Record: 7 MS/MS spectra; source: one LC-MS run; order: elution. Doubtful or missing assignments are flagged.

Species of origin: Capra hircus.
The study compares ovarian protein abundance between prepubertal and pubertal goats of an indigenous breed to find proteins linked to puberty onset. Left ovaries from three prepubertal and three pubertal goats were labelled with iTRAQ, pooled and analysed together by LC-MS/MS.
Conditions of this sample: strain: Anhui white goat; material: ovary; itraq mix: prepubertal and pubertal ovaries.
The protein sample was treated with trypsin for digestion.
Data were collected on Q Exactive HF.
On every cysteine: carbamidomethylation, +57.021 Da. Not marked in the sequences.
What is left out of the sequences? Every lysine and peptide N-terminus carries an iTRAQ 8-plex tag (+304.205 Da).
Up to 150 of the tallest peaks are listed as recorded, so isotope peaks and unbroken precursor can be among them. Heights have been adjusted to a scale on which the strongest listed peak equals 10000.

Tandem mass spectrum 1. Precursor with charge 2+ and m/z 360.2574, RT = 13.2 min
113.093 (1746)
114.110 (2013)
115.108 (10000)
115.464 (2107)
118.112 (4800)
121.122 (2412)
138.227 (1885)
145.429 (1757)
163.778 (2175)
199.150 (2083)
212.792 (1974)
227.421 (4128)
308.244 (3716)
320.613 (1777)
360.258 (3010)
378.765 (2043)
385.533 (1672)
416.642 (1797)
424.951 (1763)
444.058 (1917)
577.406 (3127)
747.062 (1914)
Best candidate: none found

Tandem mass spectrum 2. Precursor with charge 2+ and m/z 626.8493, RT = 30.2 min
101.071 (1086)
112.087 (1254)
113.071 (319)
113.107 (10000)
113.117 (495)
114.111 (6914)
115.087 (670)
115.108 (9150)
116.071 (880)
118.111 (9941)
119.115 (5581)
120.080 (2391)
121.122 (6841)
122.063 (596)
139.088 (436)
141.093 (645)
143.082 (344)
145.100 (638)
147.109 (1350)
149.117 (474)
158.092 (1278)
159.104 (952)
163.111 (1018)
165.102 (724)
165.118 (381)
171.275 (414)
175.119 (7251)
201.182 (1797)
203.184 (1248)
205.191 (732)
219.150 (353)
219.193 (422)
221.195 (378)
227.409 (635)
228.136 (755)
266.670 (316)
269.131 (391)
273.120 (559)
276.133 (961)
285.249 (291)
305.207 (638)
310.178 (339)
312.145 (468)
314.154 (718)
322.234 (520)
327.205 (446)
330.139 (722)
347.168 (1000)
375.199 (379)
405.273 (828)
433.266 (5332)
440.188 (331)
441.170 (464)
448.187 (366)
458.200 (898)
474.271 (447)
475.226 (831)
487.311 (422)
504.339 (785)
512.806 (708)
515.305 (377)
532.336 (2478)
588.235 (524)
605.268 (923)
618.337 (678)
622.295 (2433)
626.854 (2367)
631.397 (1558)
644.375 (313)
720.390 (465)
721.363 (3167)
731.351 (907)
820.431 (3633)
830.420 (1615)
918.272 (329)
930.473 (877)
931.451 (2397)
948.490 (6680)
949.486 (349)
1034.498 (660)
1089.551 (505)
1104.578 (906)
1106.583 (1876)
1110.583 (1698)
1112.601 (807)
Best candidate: QVVFQGDR
Match confidence: fairly confident, 95%
Interpreted peaks:
101.071 Q immonium
112.087 R-NH3 immonium
113.107 reporter ion
113.117 reporter ion
114.111 reporter ion
115.108 reporter ion
118.111 reporter ion
119.115 reporter ion
121.122 reporter ion
158.092 y1-NH3
175.119 y1
273.120 y2-NH3
276.133 int FQ
330.139 y3-NH3
347.168 y3
405.273 a1
433.266 b1
458.200 y4-NH3
474.271 int VVFQ
475.226 y4
504.339 a2
532.336 b2
605.268 y5-NH3
618.337 p-NH3++
622.295 y5
626.854 p++
721.363 y6
820.431 y7

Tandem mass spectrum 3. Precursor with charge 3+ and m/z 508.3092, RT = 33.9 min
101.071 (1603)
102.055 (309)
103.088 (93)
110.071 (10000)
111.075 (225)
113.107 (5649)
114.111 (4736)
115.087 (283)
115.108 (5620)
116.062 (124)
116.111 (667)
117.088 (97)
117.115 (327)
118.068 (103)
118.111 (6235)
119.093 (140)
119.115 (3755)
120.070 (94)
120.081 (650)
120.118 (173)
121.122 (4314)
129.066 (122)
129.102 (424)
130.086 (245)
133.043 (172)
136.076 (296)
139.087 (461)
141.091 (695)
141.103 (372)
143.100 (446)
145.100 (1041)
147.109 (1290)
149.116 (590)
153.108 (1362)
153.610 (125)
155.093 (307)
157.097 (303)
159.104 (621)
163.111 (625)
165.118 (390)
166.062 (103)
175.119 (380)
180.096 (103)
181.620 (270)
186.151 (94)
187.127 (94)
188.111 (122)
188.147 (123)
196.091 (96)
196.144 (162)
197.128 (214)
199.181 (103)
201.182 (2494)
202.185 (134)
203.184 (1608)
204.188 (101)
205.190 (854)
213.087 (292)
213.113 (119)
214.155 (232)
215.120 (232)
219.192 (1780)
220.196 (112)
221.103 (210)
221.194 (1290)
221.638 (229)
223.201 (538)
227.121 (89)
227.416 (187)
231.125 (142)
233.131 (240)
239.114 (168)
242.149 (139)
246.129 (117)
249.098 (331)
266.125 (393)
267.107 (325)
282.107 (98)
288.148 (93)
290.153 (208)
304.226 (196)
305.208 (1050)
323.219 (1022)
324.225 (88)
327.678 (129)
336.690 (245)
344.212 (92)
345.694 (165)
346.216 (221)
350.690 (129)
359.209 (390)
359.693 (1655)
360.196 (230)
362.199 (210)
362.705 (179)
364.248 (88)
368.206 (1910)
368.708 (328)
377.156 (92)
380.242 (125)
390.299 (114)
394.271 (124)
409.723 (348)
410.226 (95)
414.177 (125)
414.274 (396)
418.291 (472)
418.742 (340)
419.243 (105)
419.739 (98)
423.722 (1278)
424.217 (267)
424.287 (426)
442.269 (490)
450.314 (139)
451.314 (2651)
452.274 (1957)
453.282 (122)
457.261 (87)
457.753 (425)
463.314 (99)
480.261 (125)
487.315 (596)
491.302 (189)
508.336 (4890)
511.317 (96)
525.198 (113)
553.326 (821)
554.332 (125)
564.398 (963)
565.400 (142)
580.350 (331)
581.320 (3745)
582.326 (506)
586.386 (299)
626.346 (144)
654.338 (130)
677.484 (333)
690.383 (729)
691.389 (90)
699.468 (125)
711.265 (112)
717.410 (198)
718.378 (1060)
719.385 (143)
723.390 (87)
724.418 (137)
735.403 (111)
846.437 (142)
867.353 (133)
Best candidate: FEHQLIK
Match confidence: leaning, 70%
Interpreted peaks:
101.071 Q immonium
102.055 E immonium
110.071 H immonium
111.075 H immonium isotope
113.107 reporter ion
114.111 reporter ion
115.108 reporter ion
116.111 reporter ion
117.115 reporter ion
118.111 reporter ion
119.115 reporter ion
120.118 reporter ion
121.122 reporter ion
214.155 int QL-CO
239.114 int EH-CO
242.149 int QL
249.098 int EH-H2O
266.125 int HQ
267.107 int EH
305.208 cleaved tag
350.690 b3-H2O++
359.693 b3++
360.196 b3++ isotope
423.722 b4++
424.287 a1
451.314 y1
452.274 b1
453.282 b1 isotope
480.261 b5++
553.326 a2
554.332 a2 isotope
564.398 y2
565.400 y2 isotope
581.320 b2
582.326 b2 isotope
677.484 y3
690.383 a3
691.389 a3 isotope
718.378 b3
719.385 b3 isotope
846.437 b4

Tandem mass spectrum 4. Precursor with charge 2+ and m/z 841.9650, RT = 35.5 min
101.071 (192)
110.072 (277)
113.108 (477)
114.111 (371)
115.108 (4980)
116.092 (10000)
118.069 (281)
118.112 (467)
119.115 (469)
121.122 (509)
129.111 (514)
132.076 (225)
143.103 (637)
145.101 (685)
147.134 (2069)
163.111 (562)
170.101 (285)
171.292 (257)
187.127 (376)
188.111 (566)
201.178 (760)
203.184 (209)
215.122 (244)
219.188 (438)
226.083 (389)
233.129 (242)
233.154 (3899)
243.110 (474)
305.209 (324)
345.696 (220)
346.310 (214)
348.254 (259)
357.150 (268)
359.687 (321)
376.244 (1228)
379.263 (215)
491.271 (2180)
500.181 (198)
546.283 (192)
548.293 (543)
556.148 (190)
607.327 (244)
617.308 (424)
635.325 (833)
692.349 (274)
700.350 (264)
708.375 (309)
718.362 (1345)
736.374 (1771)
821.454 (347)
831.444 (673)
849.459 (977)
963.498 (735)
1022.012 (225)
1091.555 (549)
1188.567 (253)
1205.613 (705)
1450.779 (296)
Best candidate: no reliable match

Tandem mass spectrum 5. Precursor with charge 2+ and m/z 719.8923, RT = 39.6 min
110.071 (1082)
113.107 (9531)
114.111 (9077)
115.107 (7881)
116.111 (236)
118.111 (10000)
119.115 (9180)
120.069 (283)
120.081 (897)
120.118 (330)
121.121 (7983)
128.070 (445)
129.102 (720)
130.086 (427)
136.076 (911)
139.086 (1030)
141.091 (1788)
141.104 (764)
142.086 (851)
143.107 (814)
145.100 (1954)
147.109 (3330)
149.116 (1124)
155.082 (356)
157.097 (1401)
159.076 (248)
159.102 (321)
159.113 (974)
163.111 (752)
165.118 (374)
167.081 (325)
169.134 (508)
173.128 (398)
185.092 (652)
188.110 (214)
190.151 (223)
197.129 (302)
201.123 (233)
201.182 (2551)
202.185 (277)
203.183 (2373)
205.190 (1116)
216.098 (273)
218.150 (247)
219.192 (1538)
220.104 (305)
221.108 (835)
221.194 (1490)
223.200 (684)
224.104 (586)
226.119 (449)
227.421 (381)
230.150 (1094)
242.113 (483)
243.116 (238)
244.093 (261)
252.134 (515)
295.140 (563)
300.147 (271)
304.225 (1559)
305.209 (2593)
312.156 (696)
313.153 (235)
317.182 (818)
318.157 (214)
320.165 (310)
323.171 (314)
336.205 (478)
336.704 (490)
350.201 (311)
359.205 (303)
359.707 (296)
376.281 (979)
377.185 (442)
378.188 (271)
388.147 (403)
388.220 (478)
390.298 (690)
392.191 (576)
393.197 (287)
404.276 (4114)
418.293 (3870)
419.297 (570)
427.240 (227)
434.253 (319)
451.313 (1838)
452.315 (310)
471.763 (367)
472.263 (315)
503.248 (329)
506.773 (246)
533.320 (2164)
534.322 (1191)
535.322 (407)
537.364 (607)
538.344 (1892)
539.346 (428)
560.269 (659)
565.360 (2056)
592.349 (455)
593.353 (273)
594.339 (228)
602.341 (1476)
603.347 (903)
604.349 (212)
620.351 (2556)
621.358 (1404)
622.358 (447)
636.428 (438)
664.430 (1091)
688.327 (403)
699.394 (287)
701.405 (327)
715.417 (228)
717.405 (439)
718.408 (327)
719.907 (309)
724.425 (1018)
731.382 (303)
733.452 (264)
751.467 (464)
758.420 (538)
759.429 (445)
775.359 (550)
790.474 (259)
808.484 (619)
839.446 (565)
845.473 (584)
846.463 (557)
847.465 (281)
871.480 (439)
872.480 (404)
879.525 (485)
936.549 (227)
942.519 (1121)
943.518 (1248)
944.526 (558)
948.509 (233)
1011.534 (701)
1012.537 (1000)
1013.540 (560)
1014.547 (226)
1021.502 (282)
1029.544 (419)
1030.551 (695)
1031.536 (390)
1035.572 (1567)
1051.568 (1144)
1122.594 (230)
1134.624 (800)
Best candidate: no reliable match
Seems to contain ions of: LDSPPGASLAPSGYSK [z=3] - b2 533.320, b3 620.351, b4 717.405, y5 845.473, b6 871.480, b7 942.519

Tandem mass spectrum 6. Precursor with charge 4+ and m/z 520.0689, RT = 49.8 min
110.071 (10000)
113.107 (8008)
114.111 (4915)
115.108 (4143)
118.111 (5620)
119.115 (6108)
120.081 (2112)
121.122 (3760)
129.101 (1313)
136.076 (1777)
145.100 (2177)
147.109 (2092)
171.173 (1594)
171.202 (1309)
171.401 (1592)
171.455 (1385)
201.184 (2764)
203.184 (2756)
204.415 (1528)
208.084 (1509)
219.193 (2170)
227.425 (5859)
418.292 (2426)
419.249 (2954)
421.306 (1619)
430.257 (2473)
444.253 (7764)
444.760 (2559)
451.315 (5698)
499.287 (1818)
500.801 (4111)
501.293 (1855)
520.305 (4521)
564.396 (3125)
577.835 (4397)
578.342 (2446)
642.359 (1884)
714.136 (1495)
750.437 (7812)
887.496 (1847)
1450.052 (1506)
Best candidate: LFGQHLATEVILK
Match confidence: fairly confident, 95%
Interpreted peaks:
110.071 H immonium
113.107 reporter ion
114.111 reporter ion
115.108 reporter ion
118.111 reporter ion
119.115 reporter ion
121.122 reporter ion
418.292 b1
444.253 b5++
451.315 y1
564.396 y2
577.835 b8-H2O++
578.342 b8-H2O++ isotope
750.437 b4
887.496 b5

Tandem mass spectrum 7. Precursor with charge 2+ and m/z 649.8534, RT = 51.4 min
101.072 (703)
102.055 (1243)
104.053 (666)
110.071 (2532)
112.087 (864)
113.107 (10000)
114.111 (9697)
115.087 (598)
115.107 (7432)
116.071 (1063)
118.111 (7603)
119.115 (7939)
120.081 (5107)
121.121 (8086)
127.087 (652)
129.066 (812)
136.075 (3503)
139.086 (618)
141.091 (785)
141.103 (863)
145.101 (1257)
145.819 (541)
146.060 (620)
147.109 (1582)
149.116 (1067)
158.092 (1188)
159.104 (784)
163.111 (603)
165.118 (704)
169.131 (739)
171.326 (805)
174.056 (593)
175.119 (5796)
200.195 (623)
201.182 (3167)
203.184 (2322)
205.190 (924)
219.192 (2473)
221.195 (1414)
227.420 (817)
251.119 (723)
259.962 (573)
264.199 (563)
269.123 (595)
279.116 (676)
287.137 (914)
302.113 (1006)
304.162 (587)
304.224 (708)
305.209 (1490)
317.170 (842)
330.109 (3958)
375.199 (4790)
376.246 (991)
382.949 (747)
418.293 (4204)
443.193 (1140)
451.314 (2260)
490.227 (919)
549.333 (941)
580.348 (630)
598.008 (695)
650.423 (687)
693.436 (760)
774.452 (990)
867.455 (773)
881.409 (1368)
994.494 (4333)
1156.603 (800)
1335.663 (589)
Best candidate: LMFLDAER
Match confidence: fairly confident, 85%
Interpreted peaks:
102.055 E immonium
104.053 M immonium
112.087 R-NH3 immonium
113.107 reporter ion
114.111 reporter ion
115.107 reporter ion
118.111 reporter ion
119.115 reporter ion
121.121 reporter ion
158.092 y1-NH3
175.119 y1
287.137 y2-NH3
304.162 y2
375.199 y3
418.293 b1
490.227 y4
549.333 b2
881.409 y7